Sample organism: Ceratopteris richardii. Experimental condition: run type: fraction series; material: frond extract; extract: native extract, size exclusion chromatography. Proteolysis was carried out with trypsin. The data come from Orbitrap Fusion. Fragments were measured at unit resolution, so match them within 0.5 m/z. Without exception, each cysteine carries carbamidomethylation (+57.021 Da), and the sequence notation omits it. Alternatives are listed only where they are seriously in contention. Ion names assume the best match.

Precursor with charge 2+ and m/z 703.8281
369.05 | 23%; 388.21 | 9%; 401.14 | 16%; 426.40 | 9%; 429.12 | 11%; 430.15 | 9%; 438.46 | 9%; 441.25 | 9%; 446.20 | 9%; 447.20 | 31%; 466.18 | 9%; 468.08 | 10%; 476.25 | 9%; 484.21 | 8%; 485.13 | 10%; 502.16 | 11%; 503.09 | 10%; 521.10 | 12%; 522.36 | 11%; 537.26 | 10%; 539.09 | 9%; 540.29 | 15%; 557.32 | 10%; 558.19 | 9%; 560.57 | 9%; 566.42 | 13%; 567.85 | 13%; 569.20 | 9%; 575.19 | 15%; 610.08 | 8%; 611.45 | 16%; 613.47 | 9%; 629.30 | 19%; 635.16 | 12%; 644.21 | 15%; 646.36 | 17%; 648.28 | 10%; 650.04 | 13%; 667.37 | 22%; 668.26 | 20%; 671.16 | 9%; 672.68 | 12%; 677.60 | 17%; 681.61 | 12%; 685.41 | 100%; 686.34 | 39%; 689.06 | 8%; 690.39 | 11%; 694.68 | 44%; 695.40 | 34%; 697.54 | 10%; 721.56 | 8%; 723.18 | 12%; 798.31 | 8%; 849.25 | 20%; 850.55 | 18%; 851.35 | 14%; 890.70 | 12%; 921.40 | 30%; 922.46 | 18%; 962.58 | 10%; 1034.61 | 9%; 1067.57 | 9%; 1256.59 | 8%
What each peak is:
476.25,y(4)
721.56,y(6)
850.55,y(7)
921.40,y(8)
557.32,b(5)
369.05,b(3)-H2O
540.29,b(5)-NH3
694.68,prec-H2O++
922.46,y(8) isotope
Sequence: EEQVAENMESLK
Posterior probability: 0.90
Formula: C57H95N15O24S | Precursor mass error: +1.5 ppm | Intensity explained: 18% | Source protein: NADP-dependent oxidoreductase domain-containing protein (KP509_39G025400, A0A8T2PZL6) | Location: 298-309 | Species: Ceratopteris richardii | Observed mass: 1405.642 Da